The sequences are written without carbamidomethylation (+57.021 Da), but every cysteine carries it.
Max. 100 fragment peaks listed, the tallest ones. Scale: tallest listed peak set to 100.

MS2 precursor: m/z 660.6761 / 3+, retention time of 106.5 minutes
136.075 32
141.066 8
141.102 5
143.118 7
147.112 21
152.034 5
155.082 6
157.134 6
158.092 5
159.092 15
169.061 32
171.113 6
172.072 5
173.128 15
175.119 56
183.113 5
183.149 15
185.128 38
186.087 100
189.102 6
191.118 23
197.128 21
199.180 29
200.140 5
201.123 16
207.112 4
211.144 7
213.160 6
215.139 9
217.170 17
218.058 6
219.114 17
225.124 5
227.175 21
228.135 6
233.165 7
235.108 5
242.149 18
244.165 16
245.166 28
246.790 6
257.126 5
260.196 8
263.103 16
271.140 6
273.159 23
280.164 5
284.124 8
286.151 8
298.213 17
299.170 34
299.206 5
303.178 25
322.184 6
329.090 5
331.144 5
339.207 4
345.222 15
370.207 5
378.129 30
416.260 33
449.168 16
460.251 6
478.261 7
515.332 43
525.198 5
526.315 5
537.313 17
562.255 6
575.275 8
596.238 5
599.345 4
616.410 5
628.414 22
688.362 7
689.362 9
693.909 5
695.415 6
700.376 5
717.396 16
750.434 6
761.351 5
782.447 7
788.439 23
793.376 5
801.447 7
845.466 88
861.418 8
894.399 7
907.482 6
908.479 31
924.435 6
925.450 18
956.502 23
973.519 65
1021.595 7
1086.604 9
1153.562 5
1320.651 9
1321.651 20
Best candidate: GQIAFDDFIQGCIVLQR
Confidence in the match: 99%
PTMs: only the fixed ones; Formula: C88H138N24O26S; Error: +6.6 ppm; Matched intensity: 43%; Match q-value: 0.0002; Source protein: Programmed cell death protein 6 (PDCD6, O75340); Organism: Homo sapiens
Peak labels: 186.087 -> b2, 845.466 -> y7, 973.519 -> y8, 175.119 -> y1, 515.332 -> y4, 299.170 -> b3, 416.260 -> y3, 169.061 -> b2-NH3, 378.129 -> internal FDD, 303.178 -> y2, 788.439 -> y6, 956.502 -> y8-NH3, 628.414 -> y5, 449.168 -> internal AFDD, 1086.604 -> y9, 286.151 -> y2-NH3, 894.399 -> b8, 370.207 -> b4, 525.198 -> internal FDDF, 331.144 -> internal GCI, 158.092 -> a2

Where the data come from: The sample material stems from Homo sapiens. The study examines how stable lentiviral overexpression of HDAC5 changes the proteome of four urothelial carcinoma cell lines (RT112, VM-Cub-1, SW1710, UM-UC-3), each compared with its vector-only control. A benign immortalized urothelial cell line (HBLAK) with vector only was included as a non-cancerous reference. Conditions of this sample: strain: HBLAK; material: cultured cells; genotype: empty vector control; health: benign urothelial; medium: CnT-Prime epithelial culture medium. enzyme=trypsin. MS/MS on Q Exactive, fragmentation by HCD.